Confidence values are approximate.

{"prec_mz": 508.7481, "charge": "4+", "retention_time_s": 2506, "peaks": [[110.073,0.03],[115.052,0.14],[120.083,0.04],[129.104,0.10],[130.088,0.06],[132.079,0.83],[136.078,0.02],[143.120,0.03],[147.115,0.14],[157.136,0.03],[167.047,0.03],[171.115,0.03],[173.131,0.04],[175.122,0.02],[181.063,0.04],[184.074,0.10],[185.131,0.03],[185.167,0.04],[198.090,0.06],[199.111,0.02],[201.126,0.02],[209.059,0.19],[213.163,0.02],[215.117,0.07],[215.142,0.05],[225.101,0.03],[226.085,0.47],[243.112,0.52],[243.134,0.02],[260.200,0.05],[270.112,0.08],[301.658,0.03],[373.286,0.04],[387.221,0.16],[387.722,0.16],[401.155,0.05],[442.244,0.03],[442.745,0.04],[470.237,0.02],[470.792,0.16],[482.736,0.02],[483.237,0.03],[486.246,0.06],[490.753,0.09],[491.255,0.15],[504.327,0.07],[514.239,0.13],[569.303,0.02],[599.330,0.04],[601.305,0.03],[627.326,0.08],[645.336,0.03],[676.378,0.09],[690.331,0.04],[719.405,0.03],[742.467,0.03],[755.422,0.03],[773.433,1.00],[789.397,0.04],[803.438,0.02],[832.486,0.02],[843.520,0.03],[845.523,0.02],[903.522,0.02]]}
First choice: IEGFHGTDDASLVEHYGGK
Est. probability: 60%
Other contenders: -
Neutral mass: 2030.963 Da
Fragment ions: y1 = 147.115, y6 = 690.331, y7 = 789.397, b2 = 243.134, y1-NH3 = 130.088, y9-H2O++ = 486.246, a2 = 215.142, imm H = 110.073, imm F = 120.083, imm Y = 136.078

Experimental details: The sample: material: bacterial cells; medium: meat simulation medium; time: exponential growth phase. Proteins were cut into peptides with trypsin. Which instrument and fragmentation? Q Exactive HF-X and HCD.